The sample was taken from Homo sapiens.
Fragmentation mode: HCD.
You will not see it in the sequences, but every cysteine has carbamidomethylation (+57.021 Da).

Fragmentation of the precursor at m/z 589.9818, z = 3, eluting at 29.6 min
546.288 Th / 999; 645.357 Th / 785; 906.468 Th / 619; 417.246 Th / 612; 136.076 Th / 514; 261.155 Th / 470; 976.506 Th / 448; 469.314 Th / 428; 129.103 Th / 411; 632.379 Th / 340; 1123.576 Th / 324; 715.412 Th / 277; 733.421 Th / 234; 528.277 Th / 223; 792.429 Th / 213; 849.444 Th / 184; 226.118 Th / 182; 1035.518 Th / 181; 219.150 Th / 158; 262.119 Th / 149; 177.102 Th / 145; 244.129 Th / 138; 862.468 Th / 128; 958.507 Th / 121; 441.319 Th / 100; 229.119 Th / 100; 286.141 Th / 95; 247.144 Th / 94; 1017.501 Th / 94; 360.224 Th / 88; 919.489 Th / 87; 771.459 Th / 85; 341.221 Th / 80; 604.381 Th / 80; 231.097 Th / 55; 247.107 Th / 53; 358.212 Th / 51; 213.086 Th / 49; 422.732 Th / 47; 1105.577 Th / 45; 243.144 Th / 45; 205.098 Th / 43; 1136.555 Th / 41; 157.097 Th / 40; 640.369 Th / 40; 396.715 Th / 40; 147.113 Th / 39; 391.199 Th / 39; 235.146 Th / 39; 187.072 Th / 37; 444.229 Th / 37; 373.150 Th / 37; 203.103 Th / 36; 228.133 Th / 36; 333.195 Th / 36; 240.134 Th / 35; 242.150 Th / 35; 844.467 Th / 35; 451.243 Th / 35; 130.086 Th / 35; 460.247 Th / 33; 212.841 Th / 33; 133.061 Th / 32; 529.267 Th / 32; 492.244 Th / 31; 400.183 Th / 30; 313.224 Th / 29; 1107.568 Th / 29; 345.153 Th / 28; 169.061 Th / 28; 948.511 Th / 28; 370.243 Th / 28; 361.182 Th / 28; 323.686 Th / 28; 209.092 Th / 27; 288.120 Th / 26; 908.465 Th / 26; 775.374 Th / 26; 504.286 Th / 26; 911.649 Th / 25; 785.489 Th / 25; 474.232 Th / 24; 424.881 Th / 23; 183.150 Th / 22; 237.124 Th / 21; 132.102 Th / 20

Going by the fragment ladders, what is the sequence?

Converting the precursor at m/z 589.9818 (3+) to neutral mass gives 1766.924 Da.

y-ion ladder, read starting at the C-terminus, from H2O plus a proton (19.018):
y1 147.113: +128.095 = K
y2 261.155: +114.042 = N
y3 360.224: +99.069 = V
y4 417.246: +57.022 = G
y5 546.288: +129.042 = E
y6 645.357: +99.069 = V
y7 792.429: +147.072 = F
y8 849.444: +57.015 = G
y9 906.468: +57.024 = G
y10 1035.518: +129.050 = E
y11 1136.555: +101.037 = T
Last y ion to MH+: 631.38 = an unread stretch

For the b series, read from the N-terminus and start from a proton (1.007):
b(n) 370.243: +369.236 = an unread stretch
b(n) 469.314: +99.071 = V
b(n) 632.379: +163.065 = Y
b(n) 733.421: +101.042 = T
b(n) 862.468: +129.047 = E
b(n) 919.489: +57.021 = G
b(n) 976.506: +57.017 = G
b(n) 1123.576: +147.070 = F

What the steps support is [369.236]VYTEGGFVEGVNK; they leave the rest open.

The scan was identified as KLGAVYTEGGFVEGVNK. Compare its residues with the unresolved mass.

369.236 = KLGA (calculated 369.238)
The whole peptide comes to 1766.920 Da, against 1766.924 measured.

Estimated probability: 99%
Peak identities: {"129.103": "y(1)-H2O", "130.086": "y(1)-NH3", "136.076": "Imm-Y", "147.113": "y(1)", "157.097": "int. GV", "169.061": "int. EG-H2O", "177.102": "int. GF-CO", "187.072": "int. EG", "203.103": "int. TE-CO", "205.098": "int. GF", "213.086": "int. TE-H2O", "219.150": "int. FV-CO", "228.133": "int. GAV", "229.119": "int. VE", "231.097": "int. TE", "242.150": "int. LGA", "243.144": "y(2)-H2O", "244.129": "y(2)-NH3", "247.144": "int. FV", "261.155": "y(2)", "262.119": "int. GGF", "286.141": "int. VEG", "288.120": "int. TEG", "341.221": "int. LGAV", "358.212": "b(7)-H2O++", "360.224": "y(3)", "370.243": "b(4)", "391.199": "int. GAVY", "396.715": "y(7)++", "400.183": "int. EGVN", "417.246": "y(4)", "422.732": "b(8)-H2O++", "441.319": "a(5)", "451.243": "b(9)-H2O++", "460.247": "b(9)++", "469.314": "b(5)", "528.277": "y(5)-H2O", "529.267": "y(5)-NH3", "546.288": "y(5)", "604.381": "a(6)", "632.379": "b(6)", "645.357": "y(6)", "715.412": "b(7)-H2O", "733.421": "b(7)", "792.429": "y(7)", "844.467": "b(8)-H2O", "849.444": "y(8)", "862.468": "b(8)", "906.468": "y(9)", "919.489": "b(9)", "948.511": "a(10)", "958.507": "b(10)-H2O", "976.506": "b(10)", "1017.501": "y(10)-H2O", "1035.518": "y(10)", "1105.577": "b(11)-H2O", "1123.576": "b(11)", "1136.555": "y(11)"}